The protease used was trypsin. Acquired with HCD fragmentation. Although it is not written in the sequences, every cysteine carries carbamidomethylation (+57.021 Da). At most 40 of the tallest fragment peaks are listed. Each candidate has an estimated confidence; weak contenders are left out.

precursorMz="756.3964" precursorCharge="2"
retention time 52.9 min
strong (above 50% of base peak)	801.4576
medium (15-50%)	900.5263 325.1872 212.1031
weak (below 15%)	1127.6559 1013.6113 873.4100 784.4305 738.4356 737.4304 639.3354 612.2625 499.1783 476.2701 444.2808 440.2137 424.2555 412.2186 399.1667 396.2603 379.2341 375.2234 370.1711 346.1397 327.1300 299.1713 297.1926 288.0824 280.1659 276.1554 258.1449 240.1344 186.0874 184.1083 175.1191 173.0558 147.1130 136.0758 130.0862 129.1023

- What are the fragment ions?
  175.1191 = y1, 801.4576 = y7, 900.5263 = y8, 1013.6113 = y9, 1127.6559 = y10, 173.0558 = b1, 288.0824 = b2, 499.1783 = b4, 612.2625 = b5, 784.4305 = y7-NH3, 184.1083 = int. PN-CO, 212.1031 = int. PN, 325.1872 = int. PNL, 327.1300 = int. DPN, 424.2555 = int. PNLV, 440.2137 = int. DPNL

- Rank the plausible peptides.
  [Carbamyl]-EDPNLVPSISNKR
P(correct): 99%

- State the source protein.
  Cytochrome c oxidase subunit 5B, mitochondrial (COX5B, P10606), residues 75 to 87.

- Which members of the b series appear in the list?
  b1, b2, b4 and b5.